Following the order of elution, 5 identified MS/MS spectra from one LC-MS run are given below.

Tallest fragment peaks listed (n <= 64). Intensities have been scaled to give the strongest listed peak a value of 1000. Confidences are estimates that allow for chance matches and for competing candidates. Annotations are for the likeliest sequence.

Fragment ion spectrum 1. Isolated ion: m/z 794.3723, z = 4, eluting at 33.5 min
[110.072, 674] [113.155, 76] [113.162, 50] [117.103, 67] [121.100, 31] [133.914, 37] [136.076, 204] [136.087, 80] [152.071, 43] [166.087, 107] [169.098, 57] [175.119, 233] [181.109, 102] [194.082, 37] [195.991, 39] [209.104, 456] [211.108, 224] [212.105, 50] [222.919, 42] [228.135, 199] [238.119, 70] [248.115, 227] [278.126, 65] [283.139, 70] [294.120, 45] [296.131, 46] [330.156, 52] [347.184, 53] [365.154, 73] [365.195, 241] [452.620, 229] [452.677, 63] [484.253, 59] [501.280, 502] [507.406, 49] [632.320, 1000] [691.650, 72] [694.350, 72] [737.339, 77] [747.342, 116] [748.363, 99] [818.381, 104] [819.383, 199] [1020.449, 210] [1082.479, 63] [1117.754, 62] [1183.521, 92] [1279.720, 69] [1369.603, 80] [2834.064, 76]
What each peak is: 175.12 = y1 +R, 501.28 = y5, 632.32 = y6 +M, 747.34 = y7 +D, 818.38 = y8 +A, 1020.45 = y10 +SD, 1183.52 = y11 +Y, 1369.60 = y12 +W, 737.34 = y27++++, 228.14 = b2 +VQ, 365.20 = b3 +H, 748.36 = b8, 484.25 = y5-NH3, 211.11 = b2-NH3, 347.18 = b3-H2O, 169.10 = int. PA, 181.11 = int. HA-CO, 209.10 = int. HA, 110.07 = imm(H), 136.08 = imm(Y), 819.38 = y8 13C
Hits:
1. VQHASPAGTYAHTVNRNWYSDADMPASAR via the M+1 peak (highly likely, 90%)
Elemental formula: C136H201N43O44S
Matched intensity: 71%
Precursor neutral mass: 3173.460 Da (M+1 peak)

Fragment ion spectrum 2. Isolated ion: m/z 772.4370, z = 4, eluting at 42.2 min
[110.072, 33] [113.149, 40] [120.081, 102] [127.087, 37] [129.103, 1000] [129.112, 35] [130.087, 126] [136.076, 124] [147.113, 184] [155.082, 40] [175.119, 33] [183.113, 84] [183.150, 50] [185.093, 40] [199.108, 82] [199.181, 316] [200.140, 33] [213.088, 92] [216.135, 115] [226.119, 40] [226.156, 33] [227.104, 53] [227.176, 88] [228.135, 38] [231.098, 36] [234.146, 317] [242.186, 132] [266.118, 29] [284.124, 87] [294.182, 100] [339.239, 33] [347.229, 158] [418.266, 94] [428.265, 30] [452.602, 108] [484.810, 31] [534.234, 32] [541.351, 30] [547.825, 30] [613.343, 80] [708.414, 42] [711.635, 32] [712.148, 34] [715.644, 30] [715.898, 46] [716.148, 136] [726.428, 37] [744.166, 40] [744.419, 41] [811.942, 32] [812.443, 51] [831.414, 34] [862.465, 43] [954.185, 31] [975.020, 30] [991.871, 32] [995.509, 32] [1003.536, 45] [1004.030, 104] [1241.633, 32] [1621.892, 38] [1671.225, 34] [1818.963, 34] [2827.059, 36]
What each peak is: 147.11 = y1 +K, 234.15 = y2 +S, 347.23 = y3 +L, 418.27 = y4 +A, 547.83 = y9++, 1621.89 = y14, 975.02 = y17++ +PET, 1003.54 = y18++ +G, 715.64 = y26++++, 227.18 = b2 +IL, 129.10 = y1-H2O, 130.09 = y1-NH3, 216.14 = y2-H2O, 199.18 = a2, 284.12 = int. GPE, 428.27 = int. KNGK, 120.08 = imm(F), 136.08 = imm(Y), 715.90 = y26++++ 13C, 716.15 = y26++++ 13C2, 1004.03 = y18++ 13C
Hits:
1. ILKGQKNGKLGPETPLAMDRFPYLALSK via the M+1 peak (highly likely, 85%)
Elemental formula: C141H233N37O38S
Matched intensity: 62%
Precursor neutral mass: 3085.719 Da (M+1 peak)

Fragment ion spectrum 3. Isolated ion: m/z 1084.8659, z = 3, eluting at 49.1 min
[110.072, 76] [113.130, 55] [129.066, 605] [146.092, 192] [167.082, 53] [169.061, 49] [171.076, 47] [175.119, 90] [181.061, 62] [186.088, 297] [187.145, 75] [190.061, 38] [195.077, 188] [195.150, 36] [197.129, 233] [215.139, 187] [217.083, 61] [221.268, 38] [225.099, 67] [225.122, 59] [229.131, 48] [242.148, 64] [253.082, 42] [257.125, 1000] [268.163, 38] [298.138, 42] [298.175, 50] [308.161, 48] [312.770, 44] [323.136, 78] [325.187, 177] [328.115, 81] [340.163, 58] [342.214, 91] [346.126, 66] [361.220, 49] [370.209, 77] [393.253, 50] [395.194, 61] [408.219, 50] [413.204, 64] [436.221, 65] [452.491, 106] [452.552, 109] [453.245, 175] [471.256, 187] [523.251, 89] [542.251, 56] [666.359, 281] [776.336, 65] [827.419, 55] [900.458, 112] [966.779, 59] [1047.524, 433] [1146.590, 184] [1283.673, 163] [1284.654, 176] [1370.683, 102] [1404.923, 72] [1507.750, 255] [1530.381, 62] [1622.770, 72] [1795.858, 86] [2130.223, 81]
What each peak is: 175.12 = y1 +R, 666.36 = y6, 900.46 = y8 +SF, 1047.52 = y9 +F, 1146.59 = y10 +V, 1370.68 = y12 +SH, 1507.75 = y13 +H, 1622.77 = y14 +D, 129.07 = b2 +AG, 257.13 = b3 +Q, 370.21 = b4 +L, 471.26 = b5 +T, 453.25 = b5-H2O, 229.13 = a3, 342.21 = a4, 186.09 = int. GQ, 187.15 = int. LT-CO, 197.13 = int. LT-H2O, 215.14 = int. LT, 217.08 = int. SE, 225.10 = int. HS, 242.15 = int. QL, 328.12 = int. SEE-H2O, 346.13 = int. SEE, 110.07 = imm(H)
Hits:
1. AGQLTSEEDTLTLVTADHSHVFSFGGYTLR (highly likely, 90%)
Elemental formula: C143H218N38O49
Mass error: +0.7 ppm
Matched intensity: 63%
Precursor neutral mass: 3251.576 Da

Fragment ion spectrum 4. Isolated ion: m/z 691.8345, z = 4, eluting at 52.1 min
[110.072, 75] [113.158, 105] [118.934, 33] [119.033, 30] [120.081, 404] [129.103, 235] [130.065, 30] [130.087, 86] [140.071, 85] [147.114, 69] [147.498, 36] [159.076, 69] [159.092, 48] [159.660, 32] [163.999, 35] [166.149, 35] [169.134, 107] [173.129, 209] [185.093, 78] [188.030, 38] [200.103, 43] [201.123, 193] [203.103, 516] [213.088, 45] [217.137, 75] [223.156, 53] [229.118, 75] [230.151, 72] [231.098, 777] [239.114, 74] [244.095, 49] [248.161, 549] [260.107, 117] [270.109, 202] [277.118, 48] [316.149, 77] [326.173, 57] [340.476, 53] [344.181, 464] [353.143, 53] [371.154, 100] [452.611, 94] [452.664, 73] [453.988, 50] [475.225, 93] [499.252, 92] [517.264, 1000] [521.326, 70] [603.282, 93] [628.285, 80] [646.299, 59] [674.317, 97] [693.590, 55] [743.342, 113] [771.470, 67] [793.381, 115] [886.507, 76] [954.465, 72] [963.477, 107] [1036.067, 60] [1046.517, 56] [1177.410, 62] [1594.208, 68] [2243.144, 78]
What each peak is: 147.11 = y1 +K, 248.16 = y2 +T, 517.26 = y5 +PGD, 646.30 = y6 +E, 793.38 = y7 +F, 963.48 = y9 +GL, 231.10 = b2 +TE, 344.18 = b3 +L, 475.23 = b4 +M, 603.28 = b5 +Q, 674.32 = b6 +A, 129.10 = y1-H2O, 130.09 = y1-NH3, 230.15 = y2-H2O, 499.25 = y5-H2O, 628.29 = y6-H2O, 1046.52 = y10-CH4SO, 213.09 = b2-H2O, 326.17 = b3-H2O, 743.34 = b7-H2O, 203.10 = a2, 159.08 = int. AS, 173.13 = int. SL-CO, 200.10 = int. QA, 201.12 = int. SL, 229.12 = int. LD, 239.11 = int. TH, 244.10 = int. DQ, 260.11 = int. MQ, 270.11 = int. PGD, 277.12 = int. FE, 316.15 = int. SLD, 371.15 = int. PGDT, 110.07 = imm(H), 120.08 = imm(F)
Hits:
1. TELMQASLDQSVTHLM[Oxidation]GLFEPGDTK (highly likely, 90%)
Elemental formula: C118H190N30O42S2
Mass error: -0.2 ppm
Matched intensity: 79%
Precursor neutral mass: 2763.309 Da

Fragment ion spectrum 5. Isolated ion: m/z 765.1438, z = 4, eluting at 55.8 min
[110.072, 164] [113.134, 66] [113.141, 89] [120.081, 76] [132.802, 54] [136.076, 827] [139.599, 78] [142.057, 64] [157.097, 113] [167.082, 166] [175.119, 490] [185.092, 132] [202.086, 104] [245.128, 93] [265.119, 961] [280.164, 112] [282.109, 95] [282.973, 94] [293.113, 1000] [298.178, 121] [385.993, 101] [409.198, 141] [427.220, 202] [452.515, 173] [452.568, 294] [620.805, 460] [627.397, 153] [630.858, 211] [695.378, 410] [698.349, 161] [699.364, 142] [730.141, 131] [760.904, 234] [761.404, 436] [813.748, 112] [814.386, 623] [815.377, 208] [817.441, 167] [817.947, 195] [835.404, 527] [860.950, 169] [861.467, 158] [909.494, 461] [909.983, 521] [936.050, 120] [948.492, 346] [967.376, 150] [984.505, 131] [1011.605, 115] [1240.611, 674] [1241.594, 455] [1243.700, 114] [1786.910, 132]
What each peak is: 175.12 = y1 +R, 630.86 = y11++, 695.38 = y12++ +E, 760.90 = y13++ +M, 817.44 = y14++ +L, 860.95 = y15++ +S, 909.49 = y16++ +P, 293.11 = b2 +YE, 699.36 = b5 +IHR, 814.39 = b6 +D, 1240.61 = b10, 620.81 = b10++, 245.13 = y2-NH3, 627.40 = y5-NH3, 1011.61 = y9-NH3, 1243.70 = y11-NH3, 265.12 = a2, 157.10 = int. PS-CO, 167.08 = int. PS-H2O, 185.09 = int. PS, 280.16 = int. PSL-H2O, 298.18 = int. PSL, 409.20 = int. HRD, 427.22 = int. DPTL, 110.07 = imm(H), 136.08 = imm(Y), 817.95 = y14++ 13C
Hits:
1. YEIHRDPTLDPSLMEMTEAALRLLSR (highly likely, 90%)
Elemental formula: C132H217N37O42S2
Mass error: +1.2 ppm
Matched intensity: 64%
Precursor neutral mass: 3056.546 Da

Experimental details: Species of origin: Homo sapiens. Protease used: trypsin. Tandem mass spectra were obtained by HCD.